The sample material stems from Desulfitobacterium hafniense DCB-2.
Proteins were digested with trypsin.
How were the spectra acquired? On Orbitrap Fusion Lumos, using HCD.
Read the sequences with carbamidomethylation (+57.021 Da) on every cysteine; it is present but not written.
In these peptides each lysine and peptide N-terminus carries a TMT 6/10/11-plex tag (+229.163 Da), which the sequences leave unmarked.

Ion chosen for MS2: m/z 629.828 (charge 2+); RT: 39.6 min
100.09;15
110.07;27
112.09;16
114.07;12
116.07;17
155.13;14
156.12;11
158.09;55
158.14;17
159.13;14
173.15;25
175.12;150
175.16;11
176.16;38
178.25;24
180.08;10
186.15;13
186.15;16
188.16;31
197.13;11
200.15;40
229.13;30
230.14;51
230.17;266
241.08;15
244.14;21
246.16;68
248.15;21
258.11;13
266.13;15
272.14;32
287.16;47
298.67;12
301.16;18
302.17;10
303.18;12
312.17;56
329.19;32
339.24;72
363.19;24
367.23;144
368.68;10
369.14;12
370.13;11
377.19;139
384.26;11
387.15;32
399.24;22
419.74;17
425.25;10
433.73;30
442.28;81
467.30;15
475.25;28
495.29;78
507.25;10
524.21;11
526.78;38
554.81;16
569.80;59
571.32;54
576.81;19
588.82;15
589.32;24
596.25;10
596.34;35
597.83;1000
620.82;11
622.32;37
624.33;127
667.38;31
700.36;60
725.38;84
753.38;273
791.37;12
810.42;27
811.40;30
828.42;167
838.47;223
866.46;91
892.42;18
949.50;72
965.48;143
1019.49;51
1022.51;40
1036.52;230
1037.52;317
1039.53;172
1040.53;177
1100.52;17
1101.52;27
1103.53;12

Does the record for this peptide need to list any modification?
Yes, as follows: oxidation on M6.

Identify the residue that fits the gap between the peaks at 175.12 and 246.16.
They sit 71.04 apart, and that matches alanine (A) (residue mass 71.04).

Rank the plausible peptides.
HQEEIM[Oxidation]AR - 0.99

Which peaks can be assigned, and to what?
y1 175.12
y2 246.16
y7 892.42
b1 367.23
b2 495.29
b3 624.33
b4 753.38
b4^2 377.19
b5 866.46
b5^2 433.73
b6^2 507.25
y1-NH3 158.09
y2-NH3 229.13
y3-CH4SO 329.19
y4-CH4SO 442.28
y5-CH4SO 571.32
y6-CH4SO 700.36
y7-CH4SO 828.42
b4-NH3^2 368.68
b6-CH4SO 949.50
a1 339.24
a2 467.30
a3 596.34
a4 725.38
a5 838.47
precursor-CH4SO^2 597.83
precursor-H2O^2 620.82
internal QEE-H2O 369.14
internal QEE 387.15
H immonium 110.07
R-NH3 immonium 112.09
cleaved tag 230.17